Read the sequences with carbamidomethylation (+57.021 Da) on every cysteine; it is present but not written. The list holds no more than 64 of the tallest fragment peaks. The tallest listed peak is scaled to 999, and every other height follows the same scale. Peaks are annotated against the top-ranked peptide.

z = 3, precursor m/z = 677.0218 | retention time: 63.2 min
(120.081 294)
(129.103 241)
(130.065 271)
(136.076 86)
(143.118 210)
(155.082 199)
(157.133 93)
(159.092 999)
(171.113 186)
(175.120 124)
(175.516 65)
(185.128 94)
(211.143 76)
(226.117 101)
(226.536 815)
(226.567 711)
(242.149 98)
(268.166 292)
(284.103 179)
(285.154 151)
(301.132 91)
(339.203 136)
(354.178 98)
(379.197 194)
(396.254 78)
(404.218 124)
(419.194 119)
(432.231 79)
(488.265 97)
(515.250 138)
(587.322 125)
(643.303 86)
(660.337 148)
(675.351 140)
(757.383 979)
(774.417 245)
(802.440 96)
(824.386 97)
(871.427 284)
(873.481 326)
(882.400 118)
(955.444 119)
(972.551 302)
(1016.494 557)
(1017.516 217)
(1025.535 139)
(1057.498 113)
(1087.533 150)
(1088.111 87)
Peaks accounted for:
m/z 120.081: Imm-F
m/z 129.103: y1-H2O+
m/z 143.118: a2+
m/z 159.092: Imm-W
m/z 171.113: b2+
m/z 226.117: int PQ
m/z 285.154: b3+
m/z 301.132: int WN
m/z 354.178: int PQQ
m/z 379.197: y7++
m/z 404.218: y4+
m/z 432.231: b4+
m/z 515.250: y5-NH3+
m/z 643.303: y6-NH3+
m/z 660.337: y6+
m/z 675.351: b6+
m/z 757.383: y7+
m/z 774.417: b7+
m/z 871.427: y8+
m/z 873.481: b8+
m/z 972.551: b9+
m/z 1057.498: y9+
Rank 1: AVNFKDVVVWNPQQEGAK
Confidence in the match: 0.99
Runners-up: none close
Mods: none
Chemical formula: C92H141N25O27
Precursor error: +0.3 ppm
Share of listed intensity explained: 51%
Bond coverage: 11 of 17
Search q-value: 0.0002
Observed mass: 2028.044 Da
Residues whose order the peaks leave open: A1-V2, K5-D6, E15-K18

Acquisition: Sample species: Fomitopsis pinicola. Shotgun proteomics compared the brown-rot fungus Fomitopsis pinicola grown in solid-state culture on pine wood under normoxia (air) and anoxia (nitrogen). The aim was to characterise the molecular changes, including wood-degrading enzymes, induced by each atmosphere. Cleavage enzyme: trypsin. Acquired on Orbitrap Exploris 480.